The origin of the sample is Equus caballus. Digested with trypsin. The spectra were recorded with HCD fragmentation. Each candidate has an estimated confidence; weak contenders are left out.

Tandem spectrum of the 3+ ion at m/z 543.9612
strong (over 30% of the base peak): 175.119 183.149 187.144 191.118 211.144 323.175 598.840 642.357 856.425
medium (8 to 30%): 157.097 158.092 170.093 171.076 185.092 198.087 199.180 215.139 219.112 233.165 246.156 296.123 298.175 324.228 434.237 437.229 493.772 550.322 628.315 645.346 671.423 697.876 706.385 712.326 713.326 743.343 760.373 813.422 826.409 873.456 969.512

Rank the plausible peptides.
AFQSPLILDENRAR (prob. 0.99)

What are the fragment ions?
157.097 internal SP-CO, 158.092 y1-NH3, 175.119 y1, 183.149 internal PL-CO, 185.092 internal SP, 191.118 a2, 211.144 internal PL, 219.112 b2, 246.156 y2, 298.175 internal SPL, 323.175 y5++, 324.228 internal PLI, 437.229 y7++, 493.772 y8++, 598.840 y10++, 628.315 y5-NH3, 642.357 y11++, 645.346 y5, 697.876 y12-NH3++, 706.385 y12++, 743.343 y6-NH3, 760.373 y6, 856.425 y7-NH3, 873.456 y7, 969.512 y8-NH3

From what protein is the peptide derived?
UDP-N-acetylhexosamine pyrophosphorylase-like protein 1 (UAP1L1, A0A3Q2GW03), residues 487 to 500.

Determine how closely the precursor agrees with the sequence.
m/z (calc) = 543.9618; error = -1.0 ppm.

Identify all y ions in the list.
y1, y2, y5, y6, y7, y8, y10, y11 and y12.